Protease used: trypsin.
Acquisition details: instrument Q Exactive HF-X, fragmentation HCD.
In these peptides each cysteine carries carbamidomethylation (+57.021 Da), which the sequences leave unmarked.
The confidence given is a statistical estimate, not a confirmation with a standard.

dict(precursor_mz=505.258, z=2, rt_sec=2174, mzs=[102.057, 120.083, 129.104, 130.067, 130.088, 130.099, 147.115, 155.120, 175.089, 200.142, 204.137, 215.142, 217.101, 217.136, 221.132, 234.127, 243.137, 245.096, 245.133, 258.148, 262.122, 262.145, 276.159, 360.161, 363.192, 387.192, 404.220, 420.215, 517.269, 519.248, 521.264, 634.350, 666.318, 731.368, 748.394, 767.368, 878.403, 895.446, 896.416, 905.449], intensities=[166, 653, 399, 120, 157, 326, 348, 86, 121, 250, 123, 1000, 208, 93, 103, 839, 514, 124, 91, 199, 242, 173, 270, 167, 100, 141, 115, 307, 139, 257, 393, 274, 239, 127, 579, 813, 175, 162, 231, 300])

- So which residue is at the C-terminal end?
  Lysine (K).

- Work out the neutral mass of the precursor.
  First m/z − 1.00728, then × 2: 1008.501 Da.

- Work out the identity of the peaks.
  imm. E 102.057; imm. F 120.083; y1-H2O 129.104; y1-NH3 130.088; y1 147.115; internal LT 215.142; a2 234.127; b2-NH3 245.096; y2-H2O 258.148; b2 262.122; y2 276.159; y3 363.192; y4 420.215; y5 521.264; y6 634.350; y7-NH3 731.368; y7 748.394

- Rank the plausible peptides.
  NFNLTGSEK (99%)